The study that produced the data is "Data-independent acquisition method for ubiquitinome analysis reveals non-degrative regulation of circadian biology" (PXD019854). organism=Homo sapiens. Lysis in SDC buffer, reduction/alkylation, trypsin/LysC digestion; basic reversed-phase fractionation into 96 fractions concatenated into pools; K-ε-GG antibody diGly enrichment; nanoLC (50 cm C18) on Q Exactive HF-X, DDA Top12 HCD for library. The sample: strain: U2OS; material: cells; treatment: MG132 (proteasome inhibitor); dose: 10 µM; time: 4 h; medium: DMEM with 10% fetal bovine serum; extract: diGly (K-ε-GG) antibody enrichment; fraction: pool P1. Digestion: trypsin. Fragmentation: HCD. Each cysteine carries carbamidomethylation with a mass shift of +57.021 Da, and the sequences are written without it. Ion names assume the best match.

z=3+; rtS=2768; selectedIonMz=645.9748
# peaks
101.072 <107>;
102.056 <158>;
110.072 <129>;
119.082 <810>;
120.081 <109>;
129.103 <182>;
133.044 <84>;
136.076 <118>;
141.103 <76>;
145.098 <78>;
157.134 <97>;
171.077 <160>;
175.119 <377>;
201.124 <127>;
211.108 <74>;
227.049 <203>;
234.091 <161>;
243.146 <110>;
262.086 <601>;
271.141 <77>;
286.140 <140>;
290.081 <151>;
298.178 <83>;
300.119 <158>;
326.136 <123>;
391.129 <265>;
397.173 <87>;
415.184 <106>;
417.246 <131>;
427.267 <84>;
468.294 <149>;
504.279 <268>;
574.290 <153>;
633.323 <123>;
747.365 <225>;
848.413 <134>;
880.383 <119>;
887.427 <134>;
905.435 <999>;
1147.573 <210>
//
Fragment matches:
102.056,E immonium
133.044,C(cam) immonium
175.119,y(1)
201.124,int SL
234.091,a(2)
262.086,b(2)
286.140,int VDA
290.081,int CE
391.129,b(3)
415.184,int EVDA
417.246,y(3)
427.267,int ALK(+114.04)
504.279,y(4)
574.290,y(9)++
633.323,y(5)
747.365,y(6)
848.413,y(7)
887.427,y(8)-H2O
905.435,y(8)
1147.573,y(9)
Ranking:
* TCEVDALK(+114.04)GTNESLER | almost certain, 99%
PTMs: a diglycine remnant of ubiquitin on K8 | Molecular formula: C77H130N24O32S | Monoisotopic mass: 1934.9004 Da | Explained intensity: 60% | Cleavages seen: 10 of 15 | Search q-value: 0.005 | Source protein: Vimentin (VIM, P08670) | Precursor neutral mass: 1934.903 Da | Residues the ladder does not order: T1-C2, V4-L7, L14-E15